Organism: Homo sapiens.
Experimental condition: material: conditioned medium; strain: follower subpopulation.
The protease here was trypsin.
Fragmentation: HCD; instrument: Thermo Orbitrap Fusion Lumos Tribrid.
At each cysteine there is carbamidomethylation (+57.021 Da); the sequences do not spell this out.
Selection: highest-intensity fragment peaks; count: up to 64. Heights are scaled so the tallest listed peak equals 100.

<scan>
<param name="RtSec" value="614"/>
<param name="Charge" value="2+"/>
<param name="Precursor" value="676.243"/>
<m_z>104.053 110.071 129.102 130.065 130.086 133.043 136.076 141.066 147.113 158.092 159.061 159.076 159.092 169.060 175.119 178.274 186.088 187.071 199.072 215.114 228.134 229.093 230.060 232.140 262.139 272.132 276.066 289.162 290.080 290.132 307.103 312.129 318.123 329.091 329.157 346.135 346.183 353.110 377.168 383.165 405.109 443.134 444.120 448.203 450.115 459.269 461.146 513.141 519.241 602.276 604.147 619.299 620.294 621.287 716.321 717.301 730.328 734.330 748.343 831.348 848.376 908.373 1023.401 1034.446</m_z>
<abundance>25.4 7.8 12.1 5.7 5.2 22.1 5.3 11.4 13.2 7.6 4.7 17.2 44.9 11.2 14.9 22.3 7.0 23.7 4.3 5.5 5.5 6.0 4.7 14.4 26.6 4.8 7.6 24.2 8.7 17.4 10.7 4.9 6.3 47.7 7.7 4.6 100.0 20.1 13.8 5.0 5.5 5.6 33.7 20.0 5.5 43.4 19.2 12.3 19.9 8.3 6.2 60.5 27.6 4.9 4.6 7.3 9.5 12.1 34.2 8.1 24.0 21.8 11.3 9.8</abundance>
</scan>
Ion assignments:
y4: 346.18
y6: 619.30
b3: 329.09
y5: 459.27
y7: 748.34
b4: 444.12
y3: 289.16
imm C(cam): 133.04
y8: 908.37
y1: 175.12
y2: 232.14
a2: 141.07
y9: 1023.40
b2: 169.06
y7-H2O: 730.33
CE internal: 290.08
y6-NH3: 602.28
y4-NH3: 329.16
y1-NH3: 158.09
CD internal: 276.07
b5: 604.15
LGG internal: 228.13
DCE internal: 405.11
CEC internal: 450.12
y2-NH3: 215.11
y3-NH3: 272.13
Leading candidate: (pyro)-QGCDCECLGGGR
Confidence in the match: confident, 99%
Also possible: n/a
Mods: cyclisation to pyroglutamate on the N-terminus; Chemical formula: C49H78N18O21S3; Bonds covered: 10 of 11; Source protein: 14 kDa phosphohistidine phosphatase (PHPT1, Q9NRX4); Position in protein: 67-78; Protein's organism: Homo sapiens; Observed mass: 1350.471 Da